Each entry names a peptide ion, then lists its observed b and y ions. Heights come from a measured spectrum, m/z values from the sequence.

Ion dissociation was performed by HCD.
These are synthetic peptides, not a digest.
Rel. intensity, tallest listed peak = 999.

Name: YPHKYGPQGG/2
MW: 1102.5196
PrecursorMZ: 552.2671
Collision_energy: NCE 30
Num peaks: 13
133.061 20 y2
261.119 100 y3
358.172 40 y4
398.182 40 b3
415.194 20 y5
422.211 999 b7 2+
470.735 529 y9 2+
486.240 40 b8 2+
578.257 60 y6
689.341 20 b5
706.352 110 y7
843.411 210 y8
940.464 30 y9

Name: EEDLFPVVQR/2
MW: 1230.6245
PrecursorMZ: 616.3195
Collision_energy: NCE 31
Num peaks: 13
175.119 30 y1
259.092 40 b2
299.687 40 y5 2+
303.178 20 y2
373.221 20 y6 2+
374.119 120 b3
402.246 40 y3
487.203 40 b4
501.314 30 y4
598.367 999 y5
745.436 330 y6
858.520 70 y7
973.547 130 y8

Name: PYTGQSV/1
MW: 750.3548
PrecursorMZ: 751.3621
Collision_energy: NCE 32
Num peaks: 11
118.086 60 y1
205.118 80 y2
261.123 999 b2
333.177 90 y3
362.171 789 b3
390.198 70 y4
419.193 250 b4
491.246 290 y5
547.251 450 b5
634.283 210 b6
654.309 90 y6

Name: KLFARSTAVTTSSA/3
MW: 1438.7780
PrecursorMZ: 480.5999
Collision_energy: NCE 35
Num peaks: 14
177.087 999 y2
242.186 70 b2
264.119 60 y3
389.255 20 b3
402.740 30 b7 2+
438.259 400 b8 2+
487.793 619 b9 2+
538.317 250 b10 2+
588.840 60 b11 2+
632.356 20 b12 2+
804.473 20 b7
875.510 100 b8
974.578 120 b9
1075.626 40 b10